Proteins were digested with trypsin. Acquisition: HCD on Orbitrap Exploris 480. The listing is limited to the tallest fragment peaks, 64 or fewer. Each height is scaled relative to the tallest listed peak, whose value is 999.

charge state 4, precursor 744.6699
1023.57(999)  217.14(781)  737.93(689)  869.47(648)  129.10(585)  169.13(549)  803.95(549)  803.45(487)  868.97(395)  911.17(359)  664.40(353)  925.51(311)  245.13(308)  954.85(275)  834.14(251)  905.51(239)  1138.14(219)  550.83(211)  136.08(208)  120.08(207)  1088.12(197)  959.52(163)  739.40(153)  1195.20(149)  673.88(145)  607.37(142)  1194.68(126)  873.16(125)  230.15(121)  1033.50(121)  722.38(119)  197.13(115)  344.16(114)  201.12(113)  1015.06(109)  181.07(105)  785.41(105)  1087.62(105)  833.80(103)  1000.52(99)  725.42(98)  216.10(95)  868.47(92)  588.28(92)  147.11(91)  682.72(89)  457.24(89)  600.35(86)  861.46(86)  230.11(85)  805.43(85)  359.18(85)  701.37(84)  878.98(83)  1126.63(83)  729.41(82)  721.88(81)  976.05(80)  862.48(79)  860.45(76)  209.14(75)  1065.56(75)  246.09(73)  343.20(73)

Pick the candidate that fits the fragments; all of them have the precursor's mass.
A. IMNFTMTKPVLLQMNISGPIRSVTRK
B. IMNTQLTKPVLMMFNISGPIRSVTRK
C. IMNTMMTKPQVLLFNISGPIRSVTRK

B fits best. Matching b and y ions: 9 for A, 22 for B and 10 for C.

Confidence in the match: 90%
Fragment annotation: 120.08 [F immonium], 129.10 [y(1)-H2O], 147.11 [y(1)], 169.13 [internal PV-CO], 197.13 [internal PV], 201.12 [internal IS], 216.10 [internal NT], 217.14 [a(2)], 230.11 [internal TQ], 230.15 [internal TK], 245.13 [b(2)], 246.09 [internal MN], 343.20 [internal TQL], 344.16 [internal NTQ], 359.18 [b(3)], 457.24 [b(8)-NH3++], 550.83 [y(10)++], 588.28 [b(5)], 607.37 [y(11)++], 664.40 [y(12)++], 682.72 [y(18)+++], 701.37 [b(6)], 725.42 [y(19)+++], 729.41 [y(13)-NH3++], 737.93 [y(13)++], 803.45 [y(14)++], 803.95 [y(14)++ isotope], 860.45 [y(15)-NH3++], 868.97 [y(15)++], 869.47 [y(15)++ isotope], 873.16 [y(23)+++], 911.17 [y(24)+++], 925.51 [y(16)++], 954.85 [y(25)+++], 1015.06 [y(18)-NH3++], 1023.57 [y(18)++], 1087.62 [y(19)++], 1088.12 [y(19)++ isotope], 1126.63 [b(10)], 1138.14 [y(20)++], 1194.68 [y(21)++]